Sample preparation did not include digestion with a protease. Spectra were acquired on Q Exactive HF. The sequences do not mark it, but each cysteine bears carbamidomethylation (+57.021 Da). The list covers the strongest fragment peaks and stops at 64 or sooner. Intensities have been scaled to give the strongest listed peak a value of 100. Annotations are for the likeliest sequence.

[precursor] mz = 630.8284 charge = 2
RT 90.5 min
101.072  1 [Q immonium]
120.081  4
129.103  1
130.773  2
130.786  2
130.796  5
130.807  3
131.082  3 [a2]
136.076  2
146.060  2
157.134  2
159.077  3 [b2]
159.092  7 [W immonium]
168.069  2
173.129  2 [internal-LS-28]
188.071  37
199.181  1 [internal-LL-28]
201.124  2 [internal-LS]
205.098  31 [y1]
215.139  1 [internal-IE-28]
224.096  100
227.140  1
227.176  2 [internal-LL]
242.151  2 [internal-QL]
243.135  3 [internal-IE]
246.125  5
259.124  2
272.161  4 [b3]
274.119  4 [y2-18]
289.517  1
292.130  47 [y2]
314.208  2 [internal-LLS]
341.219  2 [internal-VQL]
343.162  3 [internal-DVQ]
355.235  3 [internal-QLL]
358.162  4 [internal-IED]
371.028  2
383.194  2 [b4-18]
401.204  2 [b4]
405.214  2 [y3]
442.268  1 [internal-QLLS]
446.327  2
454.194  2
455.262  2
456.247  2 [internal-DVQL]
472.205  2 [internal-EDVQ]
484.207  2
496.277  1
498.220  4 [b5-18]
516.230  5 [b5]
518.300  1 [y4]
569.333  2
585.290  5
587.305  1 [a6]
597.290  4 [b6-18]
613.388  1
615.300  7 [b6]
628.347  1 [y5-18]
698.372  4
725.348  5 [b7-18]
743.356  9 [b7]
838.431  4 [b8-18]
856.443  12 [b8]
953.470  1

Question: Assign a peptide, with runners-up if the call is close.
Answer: SAIEDVQLLSW
Certainty: very high, 99%

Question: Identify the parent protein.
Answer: C-Maf-inducing protein (CMIP, Q8IY22), residues 112 to 122.